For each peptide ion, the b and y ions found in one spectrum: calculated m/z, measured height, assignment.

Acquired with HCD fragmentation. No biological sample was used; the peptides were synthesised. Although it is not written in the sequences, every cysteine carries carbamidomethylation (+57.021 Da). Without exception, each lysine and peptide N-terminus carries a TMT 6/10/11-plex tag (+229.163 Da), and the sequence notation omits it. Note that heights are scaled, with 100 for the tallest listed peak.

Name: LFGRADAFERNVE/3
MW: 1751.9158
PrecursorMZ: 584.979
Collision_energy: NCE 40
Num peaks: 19
148.060 15 y(1)
247.129 6 y(2)
343.254 31 b(1)
352.226 22 b(4)^2+
387.745 3 b(5)^2+
445.258 100 b(6)^2+
480.777 17 b(7)^2+
490.323 19 b(2)
517.273 21 y(4)
547.344 14 b(3)
554.311 28 b(8)^2+
618.832 34 b(9)^2+
632.307 3 y(11)^2+
646.315 15 y(5)
705.842 10 y(12)^2+
793.384 19 y(6)
864.421 45 y(7)
979.448 9 y(8)
1050.485 10 y(9)

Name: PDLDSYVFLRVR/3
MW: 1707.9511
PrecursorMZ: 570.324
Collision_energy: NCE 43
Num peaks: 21
175.119 100 y(1)
272.190 1 y(4)^2+
274.187 11 y(2)
345.724 7 y(5)^2+
395.258 6 y(6)^2+
430.288 4 y(3)
442.250 40 b(2)
476.790 6 y(7)^2+
520.306 40 y(8)^2+
543.373 6 y(4)
555.334 19 b(3)
577.819 3 y(9)^2+
634.362 15 y(10)^2+
670.361 43 b(4)
690.441 12 y(5)
718.393 3 b(10)^2+
757.393 28 b(5)
789.509 3 y(6)
920.456 8 b(6)
952.573 3 y(7)
1039.605 4 y(8)

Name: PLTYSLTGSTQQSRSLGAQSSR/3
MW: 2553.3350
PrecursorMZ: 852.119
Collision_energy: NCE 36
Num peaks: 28
175.119 62 y(1)
262.151 12 y(2)
440.307 50 b(2)
477.242 25 y(4)
541.355 50 b(3)
548.279 12 y(5)
605.300 38 y(6)
704.418 38 b(4)
718.384 25 y(7)
775.388 25 y(15)^2+
791.450 88 b(5)
805.416 75 y(8)
825.911 25 y(16)^2+
875.470 25 b(14)^2+
882.453 25 y(17)^2+
904.534 50 b(6)
925.969 62 y(18)^2+
1004.039 25 b(17)^2+
1005.582 38 b(7)
1007.501 75 y(19)^2+
1039.558 25 b(18)^2+
1058.025 100 y(20)^2+
1062.603 12 b(8)
1103.587 25 b(19)^2+
1114.567 50 y(21)^2+
1149.635 12 b(9)
1176.608 25 y(11)
1190.619 75 b(21)^2+

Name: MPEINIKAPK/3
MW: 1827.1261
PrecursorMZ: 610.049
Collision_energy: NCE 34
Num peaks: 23
361.211 66 b(1)
376.276 15 y(1)
451.315 11 y(4)^2+
458.263 1 b(2)
473.328 68 y(2)
507.857 9 y(5)^2+
544.366 31 y(3)
564.879 14 y(6)^2+
587.306 20 b(3)
621.421 19 y(7)^2+
642.891 22 b(7)^2+
678.410 15 b(8)^2+
685.942 5 y(8)^2+
700.390 9 b(4)
734.469 100 y(9)^2+
814.433 18 b(5)
901.624 13 y(4)
927.517 9 b(6)
1014.708 3 y(5)
1128.750 5 y(6)
1241.835 1 y(7)
1284.775 1 b(7)
1355.812 2 b(8)

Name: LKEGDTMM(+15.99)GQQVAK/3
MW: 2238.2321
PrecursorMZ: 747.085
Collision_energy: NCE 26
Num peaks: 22
343.254 5 b(1)
376.276 35 y(1)
415.281 15 b(3)^2+
447.313 80 y(2)
501.305 100 b(5)^2+
503.781 5 y(7)^2+
546.381 60 y(3)
551.829 10 b(6)^2+
617.349 30 b(7)^2+
674.440 40 y(4)
690.867 40 b(8)^2+
719.378 20 b(9)^2+
783.407 50 b(10)^2+
802.498 5 y(5)
847.436 55 b(11)^2+
859.520 30 y(6)
896.971 45 b(12)^2+
932.489 20 b(13)^2+
1001.603 10 b(5)
1006.555 5 y(7)
1233.691 10 b(7)
1238.643 20 y(9)

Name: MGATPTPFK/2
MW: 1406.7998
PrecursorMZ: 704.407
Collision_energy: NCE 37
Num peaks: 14
361.211 28 b(1)
376.276 45 y(1)
418.232 24 b(2)
489.269 51 b(3)
523.344 7 y(2)
590.317 64 b(4)
620.397 100 y(3)
721.445 9 y(4)
788.417 25 b(6)
818.497 66 y(5)
919.545 14 y(6)
990.582 2 y(7)
1032.539 5 b(8)
1047.604 14 y(8)

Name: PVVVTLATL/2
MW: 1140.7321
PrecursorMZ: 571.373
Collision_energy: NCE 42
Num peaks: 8
132.102 20 y(1)
233.150 36 y(2)
426.291 44 b(2)
525.360 100 b(3)
624.428 64 b(4)
725.476 76 b(5)
838.560 10 b(6)
909.597 9 b(7)

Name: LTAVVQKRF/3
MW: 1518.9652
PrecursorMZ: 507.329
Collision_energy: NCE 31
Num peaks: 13
166.086 16 y(1)
322.187 7 y(2)
343.254 23 b(1)
444.302 15 b(2)
503.324 9 y(6)^2+
515.339 83 b(3)
538.843 7 y(7)^2+
589.366 67 y(8)^2+
599.900 33 b(7)^2+
614.407 100 b(4)
713.476 29 b(5)
807.504 9 y(4)
906.572 9 y(5)

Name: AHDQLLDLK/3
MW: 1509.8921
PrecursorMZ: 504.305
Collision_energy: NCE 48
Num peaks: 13
219.637 79 b(2)^2+
277.150 69 b(3)^2+
301.207 56 b(1)
341.180 51 b(4)^2+
376.276 52 y(1)
438.266 46 b(2)
489.360 48 y(2)
553.293 100 b(3)
604.387 26 y(3)
681.352 15 b(4)
717.471 8 y(4)
794.436 1 b(5)
830.555 1 y(5)

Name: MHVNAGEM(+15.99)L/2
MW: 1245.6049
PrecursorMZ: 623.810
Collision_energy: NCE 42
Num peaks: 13
132.102 2 y(1)
279.137 13 y(2)
356.194 80 b(4)^2+
361.211 45 b(1)
391.713 29 b(5)^2+
420.223 43 b(6)^2+
484.745 7 b(7)^2+
498.270 100 b(2)
597.338 24 b(3)
711.381 20 b(4)
782.418 7 b(5)
839.440 7 b(6)
968.482 3 b(7)

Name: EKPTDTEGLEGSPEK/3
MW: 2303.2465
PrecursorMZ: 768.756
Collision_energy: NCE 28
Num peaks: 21
301.689 22 y(3)^2+
345.205 3 y(4)^2+
358.739 9 b(2)^2+
359.213 3 b(1)
376.276 16 y(1)
457.789 3 b(4)^2+
505.318 3 y(2)
515.303 100 b(5)^2+
565.827 9 b(6)^2+
602.371 69 y(3)
630.348 34 b(7)^2+
658.859 34 b(8)^2+
689.403 12 y(4)
715.401 44 b(9)^2+
746.425 34 y(5)
779.922 53 b(10)^2+
808.433 19 b(11)^2+
851.949 34 b(12)^2+
875.467 12 y(6)
1045.573 3 y(8)
1275.663 3 y(10)

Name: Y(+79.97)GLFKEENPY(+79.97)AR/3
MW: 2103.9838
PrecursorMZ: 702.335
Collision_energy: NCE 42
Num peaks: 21
175.119 100 y(1)
246.156 21 y(2)
473.200 27 b(1)
489.186 6 y(3)
530.221 29 b(2)
574.320 38 b(5)^2+
586.238 78 y(4)
638.841 30 b(6)^2+
643.305 39 b(3)
658.316 10 y(8)^2+
700.281 34 y(5)
703.362 35 b(7)^2+
731.850 9 y(9)^2+
760.384 63 b(8)^2+
790.374 22 b(4)
808.910 7 b(9)^2+
816.903 8 y(11)^2+
829.324 9 y(6)
958.367 8 y(7)
965.943 9 b(11)^2+
1632.798 3 y(11)

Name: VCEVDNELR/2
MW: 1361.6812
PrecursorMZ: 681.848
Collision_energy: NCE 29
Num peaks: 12
175.119 31 y(1)
288.203 77 y(2)
329.239 31 b(1)
531.289 92 y(4)
618.312 23 b(3)
717.380 15 b(4)
745.384 15 y(6)
832.407 92 b(5)
946.450 15 b(6)
1034.457 31 y(8)
1075.493 100 b(7)
1188.577 23 b(8)